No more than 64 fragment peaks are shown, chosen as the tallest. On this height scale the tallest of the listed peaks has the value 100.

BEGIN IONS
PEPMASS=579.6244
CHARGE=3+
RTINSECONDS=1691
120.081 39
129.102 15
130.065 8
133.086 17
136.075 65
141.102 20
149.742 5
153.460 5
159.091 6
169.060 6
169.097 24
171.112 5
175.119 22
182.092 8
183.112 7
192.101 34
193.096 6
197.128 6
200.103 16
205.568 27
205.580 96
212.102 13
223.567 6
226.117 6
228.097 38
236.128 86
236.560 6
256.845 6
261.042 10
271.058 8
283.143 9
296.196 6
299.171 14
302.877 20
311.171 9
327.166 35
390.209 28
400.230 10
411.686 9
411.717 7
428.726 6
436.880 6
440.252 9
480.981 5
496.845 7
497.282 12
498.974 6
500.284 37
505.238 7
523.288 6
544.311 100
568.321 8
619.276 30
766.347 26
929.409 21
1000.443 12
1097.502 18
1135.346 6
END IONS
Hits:
#1 [Acetyl]-NAVITVPAYFNDSQR, probability 85%
Modifications: acetylation on the N-terminus | Chemical formula: C77H117N21O25 | Calculated monoisotopic mass: 1735.8529 Da | Error: -0.9 ppm | Share of listed intensity explained: 36% | Backbone bonds with an ion: 11 of 14 | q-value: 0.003 | Residues the ladder does not order: N1-A2, T5-V6, S13-Q14
Peak assignments: {"y1": 175.119, "y3": 390.209, "y4": 505.238, "y5": 619.276, "y6": 766.347, "y7": 929.409, "y8": 1000.443, "y9": 1097.502, "b2": 228.097, "b3": 327.166, "b4": 440.252, "b5-H2O": 523.288, "a2": 200.103, "a3": 299.171, "imm F": 120.081, "imm Y": 136.075}

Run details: Origin (species): Mus musculus. The sample: treatment: IgG control pull-down. Digestion enzyme: trypsin. Run on Q Exactive, fragmented with HCD.